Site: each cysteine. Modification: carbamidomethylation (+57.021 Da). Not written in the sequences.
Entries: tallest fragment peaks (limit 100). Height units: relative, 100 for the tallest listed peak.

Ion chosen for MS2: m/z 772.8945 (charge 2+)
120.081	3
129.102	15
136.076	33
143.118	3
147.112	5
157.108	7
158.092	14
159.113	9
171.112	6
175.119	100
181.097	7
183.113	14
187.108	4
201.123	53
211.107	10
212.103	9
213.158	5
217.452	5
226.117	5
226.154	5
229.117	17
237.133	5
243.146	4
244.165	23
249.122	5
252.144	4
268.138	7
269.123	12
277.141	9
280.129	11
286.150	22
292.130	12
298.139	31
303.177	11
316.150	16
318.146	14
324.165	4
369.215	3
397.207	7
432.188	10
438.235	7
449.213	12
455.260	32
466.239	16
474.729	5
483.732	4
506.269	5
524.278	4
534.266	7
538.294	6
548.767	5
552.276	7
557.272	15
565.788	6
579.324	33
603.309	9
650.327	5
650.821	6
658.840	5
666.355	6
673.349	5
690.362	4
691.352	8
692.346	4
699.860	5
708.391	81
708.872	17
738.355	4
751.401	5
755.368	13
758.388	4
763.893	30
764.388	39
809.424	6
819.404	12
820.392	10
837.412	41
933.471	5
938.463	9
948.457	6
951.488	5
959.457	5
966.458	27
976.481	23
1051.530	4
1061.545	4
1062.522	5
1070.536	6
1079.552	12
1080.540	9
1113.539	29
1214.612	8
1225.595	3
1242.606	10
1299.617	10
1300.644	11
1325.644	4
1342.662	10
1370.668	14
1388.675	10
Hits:
1. EVSVHREEIYQR (99%)
Modifications: none
Elemental formula: C66H105N21O22
Calculated monoisotopic mass: 1543.7743 Da
Mass error: +0.1 ppm
Backbone bonds with an ion: 9 of 11
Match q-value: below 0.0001
Neutral mass: 1543.774 Da
Stretches of unproven order: E1-V2, R6-E7
Peak assignments: 175.119 = y(1) +R | 303.177 = y(2) +Q | 466.239 = y(3) +Y | 579.324 = y(4) +I | 565.788 = y(8)^2 | 658.840 = y(10)^2 +SV | 229.117 = b(2) +EV | 316.150 = b(3) +S | 552.276 = b(5) +VH | 837.412 = b(7) +RE | 966.458 = b(8) +E | 483.732 = b(8)^2 | 1079.552 = b(9) +I | 1242.606 = b(10) +Y | 1370.668 = b(11) +Q | 157.108 = y(1)-H2O | 158.092 = y(1)-NH3 | 286.150 = y(2)-NH3 | 449.213 = y(3)-NH3 | 976.481 = y(7)-NH3 | 1113.539 = y(8)-NH3 | 557.272 = y(8)-NH3^2 | 650.327 = y(10)-NH3^2 | 699.860 = y(11)-NH3^2 | 211.107 = b(2)-H2O | 298.139 = b(3)-H2O | 397.207 = b(4)-H2O | 534.266 = b(5)-H2O | 690.362 = b(6)-H2O | 691.352 = b(6)-NH3 | 819.404 = b(7)-H2O | 820.392 = b(7)-NH3 | 948.457 = b(8)-H2O | 474.729 = b(8)-H2O^2 | 1061.545 = b(9)-H2O | 1062.522 = b(9)-NH3 | 1225.595 = b(10)-NH3 | 201.123 = a(2) | 524.278 = a(5) | 809.424 = a(7) | 938.463 = a(8) | 1214.612 = a(10) | 763.893 = prec-H2O^2 | 764.388 = prec-NH3^2 | 159.113 = int(VS-CO) | 187.108 = int(VS) | 237.133 = int(VH) | 292.130 = int(YQ) | 324.165 = int(SVH) | 136.076 = immonium Y

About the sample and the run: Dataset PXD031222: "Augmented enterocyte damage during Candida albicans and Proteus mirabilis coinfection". The study covers Candida albicans and Proteus mirabilis HI4320. Experimental condition: strain: HI4320; medium: KBM cell culture medium; treatment: none (unconditioned medium); time: 5 h. Protease used: trypsin. Measurements were performed with Q Exactive HF as the instrument.